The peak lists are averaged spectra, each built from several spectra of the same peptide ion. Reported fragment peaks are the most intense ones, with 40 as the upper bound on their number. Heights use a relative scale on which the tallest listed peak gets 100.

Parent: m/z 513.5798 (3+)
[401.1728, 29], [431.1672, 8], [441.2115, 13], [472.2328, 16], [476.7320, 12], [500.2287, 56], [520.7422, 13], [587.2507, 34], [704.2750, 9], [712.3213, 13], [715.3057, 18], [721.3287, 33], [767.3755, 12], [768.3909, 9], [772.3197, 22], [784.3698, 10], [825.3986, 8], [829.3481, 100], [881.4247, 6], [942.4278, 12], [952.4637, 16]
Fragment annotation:
- y9+, 829.3481
- b5+, 500.2287
- y5+, 587.2507
- y15++, 721.3287
- y4+, 401.1728
- y8+, 772.3197
- y7+, 715.3057
- b11+, 952.4637
- a5+, 472.2328
- y15-H2O++, 712.3213
- b10++, 441.2115
- b11++, 476.7320
- b8+, 767.3755
- y10+, 942.4278
- b8+ isotope, 768.3909
- b10+, 881.4247
Candidate: PHGHAPLGGGAWSSAH
Confidence in the match: very high, 99%
Also possible: none found
Modifications: none
Elemental formula: C68H95N23O19
Theoretical neutral mass: 1537.7175 Da
Cleavages seen: 9 of 15
Residues the ladder does not order: H2-A5, S13-H16

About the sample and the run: The sample material stems from Zea mays. The data were collected using CID fragmentation.